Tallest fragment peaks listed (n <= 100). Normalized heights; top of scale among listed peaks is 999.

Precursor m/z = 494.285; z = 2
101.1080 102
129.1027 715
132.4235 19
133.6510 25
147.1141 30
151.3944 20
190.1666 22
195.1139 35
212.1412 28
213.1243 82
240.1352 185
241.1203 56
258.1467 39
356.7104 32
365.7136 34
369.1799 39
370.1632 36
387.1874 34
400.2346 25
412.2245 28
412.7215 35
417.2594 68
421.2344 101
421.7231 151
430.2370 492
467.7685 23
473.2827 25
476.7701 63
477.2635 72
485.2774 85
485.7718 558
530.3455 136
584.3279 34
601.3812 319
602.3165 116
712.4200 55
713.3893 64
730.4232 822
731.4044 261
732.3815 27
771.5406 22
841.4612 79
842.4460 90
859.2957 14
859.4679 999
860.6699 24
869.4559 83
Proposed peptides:
  KEEALNRK	0.99
Explained intensity: 84%
Cleavages seen: 6 of 7
Measured neutral mass: 986.555 Da
Order not fixed by the main ion series: N6-R7
Fragment matches:
101.1080	a_1
129.1027	y_1-18
147.1141	y_1
240.1352	b_2-18
241.1203	b_2-17
258.1467	b_2
356.7104	y_6-18(2+)
365.7136	y_6(2+)
369.1799	b_3-18
370.1632	b_3-17
387.1874	b_3
400.2346	y_3-17
412.2245	b_7-18(2+)
412.7215	b_7-17(2+)
417.2594	y_3
421.2344	b_7(2+)
421.7231	y_7-17(2+)
430.2370	y_7(2+)
485.2774	prec-18(2+)
485.7718	prec-17(2+)
530.3455	y_4
601.3812	y_5
712.4200	y_6-18
713.3893	y_6-17
730.4232	y_6
841.4612	b_7
842.4460	y_7-17
859.4679	y_7

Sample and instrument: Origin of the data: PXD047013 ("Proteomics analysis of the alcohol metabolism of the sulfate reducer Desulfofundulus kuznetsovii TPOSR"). The origin of the sample is Desulfofundulus sp. TPOSR. Recorded for this sample: strain: TPOSR (DSM 110707); genome: GCF_011393055.1; material: cells; treatment: lactate (20 mM) as electron donor; time: mid-exponential phase. The protein sample was treated with trypsin for digestion. Instrument: Orbitrap Exploris 480 (fragmentation by HCD).